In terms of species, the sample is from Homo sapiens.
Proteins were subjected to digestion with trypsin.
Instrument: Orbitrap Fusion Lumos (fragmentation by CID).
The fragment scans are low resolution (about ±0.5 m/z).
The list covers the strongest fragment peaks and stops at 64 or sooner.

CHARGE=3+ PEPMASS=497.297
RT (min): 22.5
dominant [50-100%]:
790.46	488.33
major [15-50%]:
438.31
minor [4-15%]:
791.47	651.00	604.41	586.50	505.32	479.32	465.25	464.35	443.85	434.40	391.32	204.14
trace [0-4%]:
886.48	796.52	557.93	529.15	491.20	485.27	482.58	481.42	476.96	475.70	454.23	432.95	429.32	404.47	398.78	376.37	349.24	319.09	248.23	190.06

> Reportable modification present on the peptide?
Yes, modified as follows: acetylation on the N-terminus, oxidation on M1, a TMT 6/10/11-plex tag on K5 and a TMT 6/10/11-plex tag on K8.

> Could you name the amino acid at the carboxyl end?
That is lysine (K).

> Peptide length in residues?
8 residues.

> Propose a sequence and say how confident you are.
1) [+42.0106]-M[+15.9949]EPLK[+229.1629]VEK[+229.1629], firm, 99%

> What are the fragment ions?
y2-NH3 = 488.33, b5²⁺ = 443.85, y6³⁺ = 391.32, y7³⁺ = 434.40, y2 = 505.32, y7²⁺ = 651.00, y3 = 604.41, y1 = 376.37, b7²⁺ = 557.93, y4²⁺ = 481.42, b1 = 190.06, b5 = 886.48

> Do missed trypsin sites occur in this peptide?
1 found, after K5.